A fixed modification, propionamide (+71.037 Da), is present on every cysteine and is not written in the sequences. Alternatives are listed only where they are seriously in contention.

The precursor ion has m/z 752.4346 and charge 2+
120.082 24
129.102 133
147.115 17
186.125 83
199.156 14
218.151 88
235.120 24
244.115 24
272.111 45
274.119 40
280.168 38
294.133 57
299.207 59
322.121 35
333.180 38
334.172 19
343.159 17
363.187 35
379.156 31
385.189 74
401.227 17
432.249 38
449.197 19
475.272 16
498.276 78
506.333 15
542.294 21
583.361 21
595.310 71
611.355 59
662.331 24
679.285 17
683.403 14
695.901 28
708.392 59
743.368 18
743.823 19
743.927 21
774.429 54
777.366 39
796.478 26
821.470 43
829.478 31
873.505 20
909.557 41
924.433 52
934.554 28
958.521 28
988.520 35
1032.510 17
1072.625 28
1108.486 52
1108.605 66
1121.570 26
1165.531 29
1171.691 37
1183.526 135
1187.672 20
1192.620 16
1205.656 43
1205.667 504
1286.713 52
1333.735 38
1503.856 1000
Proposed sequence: IGKPCLLLYVDAK (confidence 0.99)
Calculated mass: 1502.8531 Da | Precursor mass error: +1.0 ppm | Bonds covered: 12 of 12 | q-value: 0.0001 | Protein: Adenylate kinase isoenzyme 1 (AK1, A0A8C4DBM1) | Position in protein: 128-140 | Taxon: Dicentrarchus labrax | Neutral mass: 1502.855 Da | Order not shown by the fragments: none
Fragment annotation:
120.082 24 none
129.102 133 y1-H2O
147.115 17 y1
186.125 83 none
199.156 14 none
218.151 88 y2
235.120 24 none
244.115 24 none
272.111 45 none
274.119 40 none
280.168 38 none
294.133 57 none
299.207 59 b3
322.121 35 none
333.180 38 y3
334.172 19 none
343.159 17 none
363.187 35 none
379.156 31 none
385.189 74 internal PCL
401.227 17 none
432.249 38 y4
449.197 19 none
475.272 16 none
498.276 78 internal PCLL
506.333 15 none
542.294 21 none
583.361 21 none
595.310 71 y5
611.355 59 internal PCLLL
662.331 24 none
679.285 17 none
683.403 14 b6
695.901 28 y12++
708.392 59 y6
743.368 18 none
743.823 19 none
743.927 21 parent-NH3++
774.429 54 none
777.366 39 none
796.478 26 b7
821.470 43 y7
829.478 31 none
873.505 20 none
909.557 41 b8
924.433 52 none
934.554 28 y8
958.521 28 none
988.520 35 none
1032.510 17 none
1072.625 28 b9
1108.486 52 none
1108.605 66 y9
1121.570 26 none
1165.531 29 none
1171.691 37 b10
1183.526 135 none
1187.672 20 y10-H2O
1192.620 16 none
1205.656 43 y10
1205.667 504 none
1286.713 52 b11
1333.735 38 y11
1503.856 1000 parent

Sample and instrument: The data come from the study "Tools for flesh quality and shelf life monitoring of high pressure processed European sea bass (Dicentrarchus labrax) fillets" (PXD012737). Species sampled: Dicentrarchus labrax. Experimental condition: run type: pooled QC. The digest was prepared with trypsin. Spectra from TripleTOF 5600.